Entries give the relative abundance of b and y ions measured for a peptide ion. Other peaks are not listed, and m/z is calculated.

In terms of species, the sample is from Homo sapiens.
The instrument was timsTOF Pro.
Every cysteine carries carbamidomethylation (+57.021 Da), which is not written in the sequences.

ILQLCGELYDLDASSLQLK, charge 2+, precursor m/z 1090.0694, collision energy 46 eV
355.234 37 b3
468.318 23 b4
628.349 41 b5
675.404 19 y6
746.441 24 y7
814.413 23 b7
861.468 12 y8
927.497 10 b8
974.552 23 y9
1089.579 100 y10
1090.560 36 b9
1365.726 5 y12
1433.698 15 b12

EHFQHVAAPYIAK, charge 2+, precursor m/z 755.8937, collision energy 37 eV
218.150 38 y2
267.109 66 b2
331.234 69 y3
414.177 94 b3
494.297 29 y4
542.236 100 b4
591.350 50 y5
662.387 55 y6
679.295 37 b5
733.424 65 y7
778.363 48 b6
832.493 42 y8
849.400 19 b7
920.437 76 b8
969.552 24 y9
1017.490 28 b9
1097.610 47 y10
1180.553 25 b10
1244.679 29 y11
1364.675 6 b12

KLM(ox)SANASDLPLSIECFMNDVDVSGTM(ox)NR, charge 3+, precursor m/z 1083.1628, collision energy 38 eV
436.197 65 y3
537.245 49 y4
547.291 33 b5
594.266 100 y5
681.298 63 y6
751.324 12 y13++
780.367 78 y7
793.908 65 b15++
831.339 46 y14++
895.394 98 y8
934.430 12 b9
947.458 82 b17++
994.462 71 y9
1047.514 22 b10
1070.000 46 b19++
1100.987 28 y19++
1109.489 28 y10
1157.529 53 y20++
1177.047 63 b21++
1223.532 14 y11
1234.561 11 b22++
1257.651 27 b12
1284.095 68 b23++
1327.611 50 b24++
1354.573 26 y12
1537.185 40 b28++

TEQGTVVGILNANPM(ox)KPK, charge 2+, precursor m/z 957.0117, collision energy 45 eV
416.178 46 b4
517.225 100 b5
616.294 57 b6
616.349 96 y5
715.362 68 b7
730.392 40 y6
885.468 97 b9
915.472 29 y8
998.552 35 b10
1028.556 33 y9
1141.640 83 y10
1183.632 17 b12
1198.661 43 y11
1297.675 75 b13
1297.730 64 y12

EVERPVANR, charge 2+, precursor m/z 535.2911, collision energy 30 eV
229.118 34 b2
289.162 33 y2
360.199 25 y3
459.267 17 y4
514.262 96 b4
556.320 100 y5
611.315 19 b5
710.383 30 b6
712.421 22 y6
781.420 24 b7
841.464 18 y7
895.463 39 b8

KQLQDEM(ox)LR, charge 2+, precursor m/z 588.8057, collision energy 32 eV
257.161 46 b2
288.203 43 y2
370.245 58 b3
435.238 54 y3
498.303 31 b4
564.281 76 y4
613.330 45 b5
679.308 95 y5
742.373 21 b6
807.367 72 y6
889.408 7 b7
920.451 100 y7
1002.492 35 b8
1048.509 80 y8

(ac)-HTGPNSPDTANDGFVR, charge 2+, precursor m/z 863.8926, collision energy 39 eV
281.124 62 b2
338.146 56 b3
478.277 83 y4
549.242 51 b5
636.274 26 b6
707.347 100 y6
733.326 28 b7
778.384 43 y7
848.353 33 b8
879.432 67 y8
994.459 30 y9
1091.512 48 y10
1178.544 48 y11
1249.508 27 b12
1292.587 13 y12
1306.529 66 b13
1389.639 55 y13
1446.661 14 y14

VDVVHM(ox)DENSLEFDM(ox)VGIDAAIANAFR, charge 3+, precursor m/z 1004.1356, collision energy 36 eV
322.187 12 y2
393.224 60 y3
507.267 52 y4
559.801 83 y11++
571.743 32 b10++
578.305 81 y5
628.285 40 b11++
682.853 46 y13++
691.389 86 y6
692.806 30 b12++
697.334 42 b6
762.426 47 y7
766.340 61 b13++
813.901 46 y15++
823.854 62 b14++
833.463 82 y8
878.422 70 y16++
897.371 56 b15++
941.403 60 b8
946.906 56 b16++
948.490 100 y9
975.416 52 b17++
978.480 38 y18++
1031.958 70 b18++
1035.502 59 y19++
1055.446 15 b9
1061.574 10 y10
1089.472 32 b19++
1118.595 47 y11
1124.990 42 b20++
1142.478 31 b10
1160.509 62 b21++
1217.051 45 b22++
1217.664 12 y12
1255.562 56 b11
1345.110 36 b25++
1364.699 39 y13
1384.605 12 b12
1531.673 20 b13

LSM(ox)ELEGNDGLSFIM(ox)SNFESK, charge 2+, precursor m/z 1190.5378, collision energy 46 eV
234.145 100 y2
348.159 39 b3
363.187 56 y3
477.201 61 b4
510.256 52 y4
590.285 54 b5
624.299 14 y5
711.331 50 y6
719.328 86 b6
776.349 28 b7
858.366 37 y7
890.392 10 b8
971.450 22 y8
1005.419 61 b9
1175.525 11 b11
1205.551 85 y10
1262.557 23 b12
1375.656 27 y12
1409.625 52 b13

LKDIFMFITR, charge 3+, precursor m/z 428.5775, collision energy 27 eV
276.167 50 y2
357.213 68 b3
389.251 100 y3
470.297 8 b4
536.319 96 y4
617.366 44 b5
667.360 68 y5
748.406 16 b6
895.475 40 b7
927.512 35 y7

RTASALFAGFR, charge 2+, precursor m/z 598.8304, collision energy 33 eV
322.187 26 y2
329.193 23 b3
379.209 10 y3
416.225 18 b4
450.246 12 y4
487.262 21 b5
597.314 36 y5
600.346 100 b6
710.398 25 y6
747.415 52 b7
781.436 18 y7
818.452 45 b8
868.468 46 y8
875.473 28 b9
939.505 19 y9
1022.542 17 b10
1040.552 32 y10

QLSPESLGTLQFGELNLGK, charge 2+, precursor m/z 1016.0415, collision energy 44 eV
242.150 44 b2
329.182 52 b3
431.261 46 y4
544.345 91 y5
555.277 41 b5
642.309 45 b6
673.388 39 y6
730.409 100 y7
755.393 43 b7
812.415 29 b8
877.478 30 y8
913.463 13 b9
1005.536 25 y9
1026.547 43 b10
1118.620 24 y10
1154.605 42 b11
1219.668 23 y11
1276.690 50 y12
1301.674 21 b12
1389.774 20 y13
1487.738 11 b14
1702.901 23 y16

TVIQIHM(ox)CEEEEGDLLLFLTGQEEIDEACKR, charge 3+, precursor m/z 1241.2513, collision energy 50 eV
314.207 24 b3
442.266 50 b4
463.245 40 y3
534.282 66 y4
555.350 82 b5
663.324 41 y5
692.409 53 b6
693.805 37 b11++
718.328 79 y12++
774.870 70 y13++
778.351 30 y6
839.444 56 b7
844.351 28 b14++
891.435 22 y7
900.893 60 b15++
904.946 54 y15++
957.435 41 b16++
961.488 100 y16++
1013.977 42 b17++
1018.030 73 y17++
1087.511 29 b18++
1128.518 25 b9
1149.521 45 y9
1435.648 48 y12
1584.202 15 y26++